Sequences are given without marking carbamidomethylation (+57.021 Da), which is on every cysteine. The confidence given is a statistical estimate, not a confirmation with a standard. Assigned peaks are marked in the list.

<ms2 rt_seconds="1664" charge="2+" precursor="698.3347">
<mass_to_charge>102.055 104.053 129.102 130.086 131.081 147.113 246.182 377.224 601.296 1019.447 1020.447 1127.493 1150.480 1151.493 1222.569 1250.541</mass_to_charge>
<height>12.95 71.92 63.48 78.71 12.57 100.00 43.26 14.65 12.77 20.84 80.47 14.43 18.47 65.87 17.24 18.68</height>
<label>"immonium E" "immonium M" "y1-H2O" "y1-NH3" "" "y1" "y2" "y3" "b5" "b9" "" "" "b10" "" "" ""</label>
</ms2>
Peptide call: IRDTDMASEMVK
Assignment confidence: probable, 90%
Next best: nothing close
Formula: C56H98N16O21S2 | Theoretical neutral mass: 1394.6534 Da | Error: +1.0 ppm | Explained intensity: 68% | Cleavages seen: 4 of 11 | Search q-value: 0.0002 | Measured neutral mass: 1394.655 Da

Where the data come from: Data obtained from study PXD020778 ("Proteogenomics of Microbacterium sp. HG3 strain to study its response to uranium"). Source organism: Microbacterium sp. Recorded for this sample: strain: HG3. Proteolysis was carried out with trypsin. The mass spectrometer used for acquisition was Q Exactive HF.